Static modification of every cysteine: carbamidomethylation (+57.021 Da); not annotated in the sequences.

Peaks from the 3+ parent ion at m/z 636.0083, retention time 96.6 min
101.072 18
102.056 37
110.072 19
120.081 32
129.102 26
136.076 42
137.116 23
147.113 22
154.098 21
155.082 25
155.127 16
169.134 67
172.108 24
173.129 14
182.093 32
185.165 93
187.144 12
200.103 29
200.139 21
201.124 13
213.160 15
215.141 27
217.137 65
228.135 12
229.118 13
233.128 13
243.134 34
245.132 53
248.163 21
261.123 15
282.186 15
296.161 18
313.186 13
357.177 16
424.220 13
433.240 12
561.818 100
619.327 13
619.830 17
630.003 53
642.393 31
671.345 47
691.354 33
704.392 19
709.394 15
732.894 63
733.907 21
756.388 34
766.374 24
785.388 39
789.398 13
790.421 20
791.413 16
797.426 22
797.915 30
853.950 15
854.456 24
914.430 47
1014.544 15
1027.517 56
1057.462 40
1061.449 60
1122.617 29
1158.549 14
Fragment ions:
ion	m/z
y10^2	561.818
y14^2	732.894
prec-H2O^3	630.003
immonium E	102.056
y7	756.388
b2-H2O	182.093
y10	1122.617
b2	200.103
y1-H2O	129.102
y16^2 iso1	854.456
a2	172.108
b8-H2O	766.374
y15^2	797.426
y1	147.113
y2	248.163
y13^2	704.392
a1	101.072
b3-NH3	296.161
y11^2 iso1	619.830
LEGG internal	357.177
y16^2	853.950
b4-H2O	424.220
b3	313.186
y11^2	619.327
GGI internal	228.135
y4	433.240
Candidate sequences:
  QALEGGIDPLRPPEANTK 99%
Mods: none | Formula: C82H136N24O28 | Theoretical neutral mass: 1904.9956 Da | Bond coverage: 10 of 17 | Taxon: Homo sapiens | Neutral mass: 1905.003 Da

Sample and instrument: Sample origin: Homo sapiens. The sample: material: cultured cells; method: SILAC triplex (light, medium, heavy), Q Exactive HCD DDA; mixed cell types: embryonic stem cells, embryonic stem cell-derived MSC, bone marrow-derived MSC; extract: nuclear protein fraction; fraction: 2. The sample was digested using trypsin. Fragmentation was done with HCD.